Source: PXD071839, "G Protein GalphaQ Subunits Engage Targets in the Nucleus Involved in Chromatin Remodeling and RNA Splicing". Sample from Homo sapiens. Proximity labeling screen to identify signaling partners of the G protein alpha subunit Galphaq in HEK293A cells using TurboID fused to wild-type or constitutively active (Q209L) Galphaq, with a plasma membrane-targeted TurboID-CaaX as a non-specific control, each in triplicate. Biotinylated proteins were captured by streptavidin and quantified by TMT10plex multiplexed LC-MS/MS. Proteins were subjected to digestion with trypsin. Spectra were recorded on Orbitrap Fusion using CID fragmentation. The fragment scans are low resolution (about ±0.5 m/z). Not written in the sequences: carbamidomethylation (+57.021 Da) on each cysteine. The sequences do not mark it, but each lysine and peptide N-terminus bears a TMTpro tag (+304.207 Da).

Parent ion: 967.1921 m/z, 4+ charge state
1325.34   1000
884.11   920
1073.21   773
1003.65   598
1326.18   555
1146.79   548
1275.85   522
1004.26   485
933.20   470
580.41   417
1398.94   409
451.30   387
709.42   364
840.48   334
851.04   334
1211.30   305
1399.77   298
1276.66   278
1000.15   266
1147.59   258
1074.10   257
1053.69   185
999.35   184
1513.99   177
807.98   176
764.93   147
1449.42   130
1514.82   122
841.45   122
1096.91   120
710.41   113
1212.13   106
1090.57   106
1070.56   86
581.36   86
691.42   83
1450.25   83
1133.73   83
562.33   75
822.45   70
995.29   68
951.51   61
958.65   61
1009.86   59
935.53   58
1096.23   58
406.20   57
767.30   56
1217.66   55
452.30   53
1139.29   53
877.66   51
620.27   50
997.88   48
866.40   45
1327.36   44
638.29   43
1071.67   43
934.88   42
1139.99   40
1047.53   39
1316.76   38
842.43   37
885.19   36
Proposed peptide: CAVSDVEMQEHYDEFFEEVFTEMEEK, 99%
PTMs: only the fixed ones; Molecular formula: C157[13C]14H251N33[15N]4O58S3; Matched intensity: 49%; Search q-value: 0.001; Species: Homo sapiens; Neutral mass: 3864.739 Da
Interpreted peaks: y1+ at 451.30, y1+ 13C at 452.30, y2-H2O+ at 562.33, y2+ at 580.41, y2+ 13C at 581.36, y3-H2O+ at 691.42, y3+ at 709.42, y3+ 13C at 710.41, y4-H2O+ at 822.45, y4+ at 840.48, y4+ 13C at 841.45, b12++ at 877.66, y5-H2O+ at 951.51, y13++ or b14++ at 999.35, b7-H2O+ at 1047.53, y6+ at 1070.56, y6+ 13C at 1071.67, b15++ at 1073.21, b16++ at 1146.79, b17++ at 1211.30, y7+ at 1217.66, b18++ at 1275.85, y8+ at 1316.76, b19++ at 1325.34, b20++ at 1398.94, b21++ at 1449.42, b22++ at 1513.99